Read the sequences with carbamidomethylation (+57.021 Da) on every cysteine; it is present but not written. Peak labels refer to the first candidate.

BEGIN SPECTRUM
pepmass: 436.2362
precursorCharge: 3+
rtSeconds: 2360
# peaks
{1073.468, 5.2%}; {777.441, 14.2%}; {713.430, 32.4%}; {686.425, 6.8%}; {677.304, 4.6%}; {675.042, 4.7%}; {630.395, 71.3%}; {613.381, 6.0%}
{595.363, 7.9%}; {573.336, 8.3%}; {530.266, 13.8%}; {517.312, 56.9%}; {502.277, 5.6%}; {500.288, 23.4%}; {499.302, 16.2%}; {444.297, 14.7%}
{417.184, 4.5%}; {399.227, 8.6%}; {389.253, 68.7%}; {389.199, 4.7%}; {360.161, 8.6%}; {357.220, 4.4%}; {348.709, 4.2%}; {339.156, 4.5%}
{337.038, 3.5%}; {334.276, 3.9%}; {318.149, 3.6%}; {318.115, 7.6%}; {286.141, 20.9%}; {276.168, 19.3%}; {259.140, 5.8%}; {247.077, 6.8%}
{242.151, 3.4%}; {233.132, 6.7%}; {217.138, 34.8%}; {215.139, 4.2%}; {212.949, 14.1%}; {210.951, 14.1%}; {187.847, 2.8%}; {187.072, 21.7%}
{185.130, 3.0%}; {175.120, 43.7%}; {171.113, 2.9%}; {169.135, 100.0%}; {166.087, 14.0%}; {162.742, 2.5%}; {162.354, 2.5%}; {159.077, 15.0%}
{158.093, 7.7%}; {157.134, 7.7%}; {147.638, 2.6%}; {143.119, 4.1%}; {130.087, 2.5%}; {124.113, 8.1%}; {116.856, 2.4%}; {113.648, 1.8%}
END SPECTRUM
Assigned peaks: 143.119 -> int AV-CO, 158.093 -> y1-NH3, 159.077 -> int DA-CO, 171.113 -> int AV, 175.120 -> y1, 187.072 -> int DA, 215.139 -> int LT, 217.138 -> a2, 242.151 -> int LQ, 247.077 -> int MD, 259.140 -> y2-NH3, 276.168 -> y2, 286.141 -> int DAV, 318.115 -> int MDA, 318.149 -> int AVM(+15.99), 360.161 -> b3, 389.253 -> y3, 417.184 -> int MDAV, 499.302 -> y4-H2O, 500.288 -> y4-NH3, 517.312 -> y4, 530.266 -> b5, 630.395 -> y5, 677.304 -> b6, 713.430 -> y6-CH4SO, 777.441 -> y6
Suggested sequence: LMDAVM(+15.99)LQLTR
How sure: 0.99
Mods: oxidation on M6 | Calculated mass: 1305.6785 Da | Cleavages seen: 7 of 10 | Protein: Protein rogdi homolog (ROGDI, Q9GZN7) | Protein positions: 145-155 | Protein's organism: Homo sapiens | Measured neutral mass: 1305.687 Da | Order taken from the database: L1-D3, A4-V5

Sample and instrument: Sample source (organism): Homo sapiens. Proteins were proteolysed with trypsin. Fragmented by HCD.